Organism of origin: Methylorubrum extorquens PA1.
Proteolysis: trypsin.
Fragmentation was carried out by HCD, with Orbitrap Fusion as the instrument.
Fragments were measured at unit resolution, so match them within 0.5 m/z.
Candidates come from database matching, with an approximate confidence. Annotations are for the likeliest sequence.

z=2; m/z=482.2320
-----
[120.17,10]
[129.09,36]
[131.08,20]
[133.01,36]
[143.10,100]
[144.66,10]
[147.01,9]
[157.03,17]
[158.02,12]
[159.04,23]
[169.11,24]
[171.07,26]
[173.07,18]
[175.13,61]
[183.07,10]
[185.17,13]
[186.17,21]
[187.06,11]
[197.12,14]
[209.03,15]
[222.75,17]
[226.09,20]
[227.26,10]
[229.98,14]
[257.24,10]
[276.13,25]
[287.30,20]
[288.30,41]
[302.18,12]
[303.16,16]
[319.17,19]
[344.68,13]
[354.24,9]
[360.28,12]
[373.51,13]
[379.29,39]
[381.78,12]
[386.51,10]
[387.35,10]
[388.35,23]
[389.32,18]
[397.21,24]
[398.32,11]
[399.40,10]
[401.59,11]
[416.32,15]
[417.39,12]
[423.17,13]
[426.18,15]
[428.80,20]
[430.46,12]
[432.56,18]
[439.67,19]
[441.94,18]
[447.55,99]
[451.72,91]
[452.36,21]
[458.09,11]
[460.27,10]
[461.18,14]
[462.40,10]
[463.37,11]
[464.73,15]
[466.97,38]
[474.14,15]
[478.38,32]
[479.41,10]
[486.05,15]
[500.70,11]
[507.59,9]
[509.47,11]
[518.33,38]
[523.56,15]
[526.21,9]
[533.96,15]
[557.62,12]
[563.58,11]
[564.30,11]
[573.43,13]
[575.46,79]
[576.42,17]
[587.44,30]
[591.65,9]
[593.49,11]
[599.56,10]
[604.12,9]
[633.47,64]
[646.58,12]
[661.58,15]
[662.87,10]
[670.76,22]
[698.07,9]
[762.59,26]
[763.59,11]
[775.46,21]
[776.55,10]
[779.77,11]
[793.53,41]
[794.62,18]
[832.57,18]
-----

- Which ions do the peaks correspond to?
  143.10 a2+, 575.46 b5+, 633.47 y5+, 175.13 y1+, 793.53 y6+, 518.33 y4+, 171.07 b2+, 276.13 y2+, 794.62 y6+ 13C, 576.42 b5+ 13C, 303.16 a3+

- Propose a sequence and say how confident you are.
  GLC(cam)DELTR
P(correct): 99%

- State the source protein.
  Short-chain dehydrogenase/reductase SDR (fixR, A0A2N9AK72), residues 131 to 138 (shared; other genes: 1).

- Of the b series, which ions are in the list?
  b2 and b5.

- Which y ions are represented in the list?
  y1, y2, y4, y5 and y6.